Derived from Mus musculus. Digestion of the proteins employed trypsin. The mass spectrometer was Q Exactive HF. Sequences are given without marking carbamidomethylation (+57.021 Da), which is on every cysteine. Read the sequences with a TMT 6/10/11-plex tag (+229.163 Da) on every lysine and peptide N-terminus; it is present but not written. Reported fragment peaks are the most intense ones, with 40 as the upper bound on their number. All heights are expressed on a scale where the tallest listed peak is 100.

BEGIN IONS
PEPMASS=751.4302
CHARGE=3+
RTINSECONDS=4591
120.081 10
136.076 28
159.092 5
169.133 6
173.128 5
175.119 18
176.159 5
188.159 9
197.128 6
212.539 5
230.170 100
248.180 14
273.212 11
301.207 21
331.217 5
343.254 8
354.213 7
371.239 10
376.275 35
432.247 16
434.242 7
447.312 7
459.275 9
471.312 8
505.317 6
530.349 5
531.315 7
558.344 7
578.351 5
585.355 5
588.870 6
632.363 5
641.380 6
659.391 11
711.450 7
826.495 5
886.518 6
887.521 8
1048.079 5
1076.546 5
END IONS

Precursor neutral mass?
(m/z − 1.00728) × 3 = 2251.269 Da.

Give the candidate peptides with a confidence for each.
AMVTSLEDSLNKEK (99%)

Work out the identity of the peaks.
230.170 is intact tag, 273.212 is a1, 301.207 is b1, 376.275 is y1, 432.247 is b2, 505.317 is y2, 531.315 is b3, 588.870 is y6 2+, 632.363 is b4, 1076.546 is b8